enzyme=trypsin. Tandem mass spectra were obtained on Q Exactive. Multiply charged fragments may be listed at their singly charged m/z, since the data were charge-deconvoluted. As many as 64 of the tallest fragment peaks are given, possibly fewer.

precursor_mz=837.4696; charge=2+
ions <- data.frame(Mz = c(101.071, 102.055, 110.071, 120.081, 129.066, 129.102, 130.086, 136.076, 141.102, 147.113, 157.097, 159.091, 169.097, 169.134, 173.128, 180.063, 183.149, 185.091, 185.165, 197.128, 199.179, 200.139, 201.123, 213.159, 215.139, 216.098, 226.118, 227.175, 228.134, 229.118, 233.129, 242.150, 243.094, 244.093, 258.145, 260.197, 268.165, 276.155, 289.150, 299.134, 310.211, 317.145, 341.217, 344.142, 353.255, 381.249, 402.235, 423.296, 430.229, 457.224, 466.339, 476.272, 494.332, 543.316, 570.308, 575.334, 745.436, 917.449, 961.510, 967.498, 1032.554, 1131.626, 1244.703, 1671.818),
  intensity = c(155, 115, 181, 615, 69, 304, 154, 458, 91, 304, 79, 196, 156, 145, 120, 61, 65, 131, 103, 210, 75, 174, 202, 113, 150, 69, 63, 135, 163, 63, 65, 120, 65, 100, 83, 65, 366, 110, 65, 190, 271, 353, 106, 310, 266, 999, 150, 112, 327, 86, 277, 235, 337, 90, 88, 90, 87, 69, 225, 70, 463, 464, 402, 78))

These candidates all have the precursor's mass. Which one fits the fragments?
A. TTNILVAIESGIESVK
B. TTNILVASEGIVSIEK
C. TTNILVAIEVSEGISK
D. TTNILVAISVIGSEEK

The answer is B. The b and y ion matches total 9 for A, 12 for B, 8 for C and 9 for D.

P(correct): 0.99
Fragment assignments:
- imm E, 102.06
- y1-H2O, 129.10
- y1-NH3, 130.09
- y1, 147.11
- b2-H2O, 185.09
- y2-H2O, 258.15
- y2, 276.16
- a3, 289.15
- b3-H2O, 299.13
- b3, 317.15
- NIL internal, 341.22
- a4, 402.24
- b4, 430.23
- y4, 476.27
- b5, 543.32
- y5, 575.33
- y7, 745.44
- y9, 961.51
- y10, 1032.55
- y11, 1131.63
- y12, 1244.70